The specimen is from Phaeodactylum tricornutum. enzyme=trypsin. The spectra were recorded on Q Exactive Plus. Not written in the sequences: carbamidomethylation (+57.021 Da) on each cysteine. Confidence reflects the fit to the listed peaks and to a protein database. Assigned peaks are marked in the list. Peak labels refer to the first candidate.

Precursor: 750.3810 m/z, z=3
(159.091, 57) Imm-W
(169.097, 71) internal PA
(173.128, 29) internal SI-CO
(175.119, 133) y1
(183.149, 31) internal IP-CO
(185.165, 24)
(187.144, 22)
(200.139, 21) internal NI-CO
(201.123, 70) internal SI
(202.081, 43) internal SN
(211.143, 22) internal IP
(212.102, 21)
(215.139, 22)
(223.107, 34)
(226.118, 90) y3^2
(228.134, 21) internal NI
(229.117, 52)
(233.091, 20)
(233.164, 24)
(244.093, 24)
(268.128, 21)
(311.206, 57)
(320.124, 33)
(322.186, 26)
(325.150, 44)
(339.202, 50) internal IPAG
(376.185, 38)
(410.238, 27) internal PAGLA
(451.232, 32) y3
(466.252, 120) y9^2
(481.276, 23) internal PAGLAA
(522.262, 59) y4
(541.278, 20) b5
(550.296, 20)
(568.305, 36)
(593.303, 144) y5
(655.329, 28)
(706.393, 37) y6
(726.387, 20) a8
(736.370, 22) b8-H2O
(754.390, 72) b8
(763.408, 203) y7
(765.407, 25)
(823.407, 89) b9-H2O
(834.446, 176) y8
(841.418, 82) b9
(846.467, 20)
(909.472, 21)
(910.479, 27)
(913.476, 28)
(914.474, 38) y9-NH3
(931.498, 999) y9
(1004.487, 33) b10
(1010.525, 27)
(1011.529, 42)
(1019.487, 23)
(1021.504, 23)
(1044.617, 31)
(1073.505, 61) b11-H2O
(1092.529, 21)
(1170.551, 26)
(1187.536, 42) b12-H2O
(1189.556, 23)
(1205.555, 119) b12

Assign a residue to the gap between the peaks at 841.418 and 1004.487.
The spacing comes out at 163.069. That corresponds to tyrosine (Y), residue mass 163.063.

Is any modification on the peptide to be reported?
No modification to report.

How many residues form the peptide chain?
Residue count: 22.

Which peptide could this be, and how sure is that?
WPGSIGGVSYSNIPAGLAAFER
Confidence: firm, 98%